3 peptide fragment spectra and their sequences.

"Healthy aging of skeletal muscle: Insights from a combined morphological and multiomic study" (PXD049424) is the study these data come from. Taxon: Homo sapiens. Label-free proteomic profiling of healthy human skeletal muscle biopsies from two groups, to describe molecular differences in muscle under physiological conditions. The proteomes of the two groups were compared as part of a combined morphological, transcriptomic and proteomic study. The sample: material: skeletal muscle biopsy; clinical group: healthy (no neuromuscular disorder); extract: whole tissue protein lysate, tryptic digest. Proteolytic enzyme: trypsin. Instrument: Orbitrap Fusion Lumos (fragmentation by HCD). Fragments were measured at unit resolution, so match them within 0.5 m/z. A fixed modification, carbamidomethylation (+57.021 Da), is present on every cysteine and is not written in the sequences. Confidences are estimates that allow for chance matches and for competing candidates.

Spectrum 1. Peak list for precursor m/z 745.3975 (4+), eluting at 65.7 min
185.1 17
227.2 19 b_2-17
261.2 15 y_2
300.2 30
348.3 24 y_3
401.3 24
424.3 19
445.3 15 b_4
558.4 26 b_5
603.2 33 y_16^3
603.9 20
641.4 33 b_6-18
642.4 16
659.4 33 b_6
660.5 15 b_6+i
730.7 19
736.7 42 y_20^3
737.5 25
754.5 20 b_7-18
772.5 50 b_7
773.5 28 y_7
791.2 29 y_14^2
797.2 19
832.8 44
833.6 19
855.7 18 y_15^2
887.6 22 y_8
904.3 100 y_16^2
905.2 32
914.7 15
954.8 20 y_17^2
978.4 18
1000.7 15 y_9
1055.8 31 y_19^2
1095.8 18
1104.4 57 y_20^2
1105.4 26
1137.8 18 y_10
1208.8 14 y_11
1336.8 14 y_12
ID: DKSNITIPSDTPEMLQAHINALQISNK
Conf.: 0.90
Theoretical neutral mass: 2977.5179 Da; Mass error: +14.4 ppm; Species: Homo sapiens

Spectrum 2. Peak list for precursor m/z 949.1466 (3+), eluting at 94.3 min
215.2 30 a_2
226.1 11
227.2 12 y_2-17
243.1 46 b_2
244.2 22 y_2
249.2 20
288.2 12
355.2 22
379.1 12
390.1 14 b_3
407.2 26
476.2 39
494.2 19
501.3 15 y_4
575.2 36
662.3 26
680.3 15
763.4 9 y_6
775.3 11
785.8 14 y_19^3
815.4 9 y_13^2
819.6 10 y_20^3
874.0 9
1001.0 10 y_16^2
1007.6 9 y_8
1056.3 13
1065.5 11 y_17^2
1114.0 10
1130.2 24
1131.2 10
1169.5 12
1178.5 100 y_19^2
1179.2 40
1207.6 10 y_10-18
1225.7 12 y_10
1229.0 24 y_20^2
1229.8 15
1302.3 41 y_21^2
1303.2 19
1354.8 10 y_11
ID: IEFTPEQIEEFKEAFMLFDRTPK
Conf.: 0.99
Theoretical neutral mass: 2844.4044 Da; Mass error: +4.8 ppm; Species: Homo sapiens

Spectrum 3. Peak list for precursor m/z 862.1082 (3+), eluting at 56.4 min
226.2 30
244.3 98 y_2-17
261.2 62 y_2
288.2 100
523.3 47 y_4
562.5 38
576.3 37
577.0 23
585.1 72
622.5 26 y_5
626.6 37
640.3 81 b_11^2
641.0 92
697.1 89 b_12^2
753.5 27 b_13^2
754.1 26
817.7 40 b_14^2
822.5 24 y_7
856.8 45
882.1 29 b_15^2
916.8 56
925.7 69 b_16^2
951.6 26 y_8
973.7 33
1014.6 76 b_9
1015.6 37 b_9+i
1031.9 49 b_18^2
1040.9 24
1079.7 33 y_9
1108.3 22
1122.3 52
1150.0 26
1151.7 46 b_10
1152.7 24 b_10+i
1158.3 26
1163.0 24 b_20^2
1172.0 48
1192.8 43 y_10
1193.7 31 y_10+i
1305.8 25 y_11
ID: TNIDRLEGDHQLLQESLVFDNK
Conf.: 0.99
Theoretical neutral mass: 2583.2929 Da; Mass error: +3.8 ppm; Species: Homo sapiens